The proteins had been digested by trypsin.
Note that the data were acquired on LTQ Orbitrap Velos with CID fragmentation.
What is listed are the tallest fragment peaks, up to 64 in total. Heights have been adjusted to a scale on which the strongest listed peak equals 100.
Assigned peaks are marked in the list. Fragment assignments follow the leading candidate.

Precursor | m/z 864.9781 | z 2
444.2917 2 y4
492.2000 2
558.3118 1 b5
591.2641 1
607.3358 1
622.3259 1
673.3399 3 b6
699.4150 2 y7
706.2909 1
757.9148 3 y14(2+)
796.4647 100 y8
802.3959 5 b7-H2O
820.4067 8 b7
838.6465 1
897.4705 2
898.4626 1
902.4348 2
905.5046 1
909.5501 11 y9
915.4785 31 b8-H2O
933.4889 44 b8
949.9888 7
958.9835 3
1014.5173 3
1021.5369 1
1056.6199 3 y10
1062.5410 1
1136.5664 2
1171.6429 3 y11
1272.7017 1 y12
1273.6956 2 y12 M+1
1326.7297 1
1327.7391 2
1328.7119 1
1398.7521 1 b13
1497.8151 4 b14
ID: TIELTDFLPPSALVGR (0.99)
Modified residues: none; Formula: C79H129N19O24; Theoretical neutral mass: 1727.9458 Da; Bonds covered: 10 of 15; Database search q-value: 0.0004; Measured neutral mass: 1727.942 Da; Order taken from the database: T1-I2, E3-L4, P10-A12, G15-R16